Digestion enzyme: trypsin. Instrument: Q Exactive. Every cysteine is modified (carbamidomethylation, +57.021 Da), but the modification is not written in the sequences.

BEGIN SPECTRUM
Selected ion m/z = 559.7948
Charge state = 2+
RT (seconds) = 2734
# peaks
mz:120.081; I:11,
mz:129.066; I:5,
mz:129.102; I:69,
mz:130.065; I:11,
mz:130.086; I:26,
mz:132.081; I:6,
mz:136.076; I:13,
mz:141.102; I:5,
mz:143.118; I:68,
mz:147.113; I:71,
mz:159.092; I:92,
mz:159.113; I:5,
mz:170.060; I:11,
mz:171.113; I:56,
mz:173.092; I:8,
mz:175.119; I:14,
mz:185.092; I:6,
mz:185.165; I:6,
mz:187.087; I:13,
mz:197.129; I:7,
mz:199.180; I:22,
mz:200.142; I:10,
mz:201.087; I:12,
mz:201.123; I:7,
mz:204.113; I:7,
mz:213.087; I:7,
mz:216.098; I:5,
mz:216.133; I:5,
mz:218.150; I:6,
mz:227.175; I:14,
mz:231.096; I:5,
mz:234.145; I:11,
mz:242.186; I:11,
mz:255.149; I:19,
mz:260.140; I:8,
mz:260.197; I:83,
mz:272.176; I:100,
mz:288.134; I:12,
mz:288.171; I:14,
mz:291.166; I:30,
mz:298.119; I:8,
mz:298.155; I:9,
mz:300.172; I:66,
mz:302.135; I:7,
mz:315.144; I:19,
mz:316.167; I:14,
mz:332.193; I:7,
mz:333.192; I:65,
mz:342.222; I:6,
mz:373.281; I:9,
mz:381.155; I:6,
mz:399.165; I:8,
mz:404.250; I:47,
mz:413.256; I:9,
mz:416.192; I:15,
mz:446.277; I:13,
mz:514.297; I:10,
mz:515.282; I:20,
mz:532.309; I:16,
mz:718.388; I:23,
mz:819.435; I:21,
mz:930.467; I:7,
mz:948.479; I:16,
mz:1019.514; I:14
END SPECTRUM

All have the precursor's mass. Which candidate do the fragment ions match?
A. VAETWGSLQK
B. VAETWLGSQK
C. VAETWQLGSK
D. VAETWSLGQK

C, sequence VAETWQLGSK. In terms of matched b and y ions, the counts are 7 for A, 7 for B, 10 for C and 8 for D.

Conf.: very strong
Peak labels: 129.10: y1-H2O | 130.09: y1-NH3 | 143.12: a2 | 147.11: y1 | 159.09: W immonium | 171.11: b2 | 173.09: internal AE-CO | 201.09: internal AE | 213.09: internal ET-H2O | 216.13: y2-H2O | 231.10: internal ET | 234.15: y2 | 260.14: internal TW-CO | 288.13: internal TW | 291.17: y3 | 302.14: internal AET | 315.14: internal WQ | 404.25: y4 | 416.19: internal TWQ | 514.30: y5-H2O | 515.28: y5-NH3 | 532.31: y5 | 718.39: y6 | 819.44: y7 | 930.47: y8-H2O | 948.48: y8 | 1019.51: y9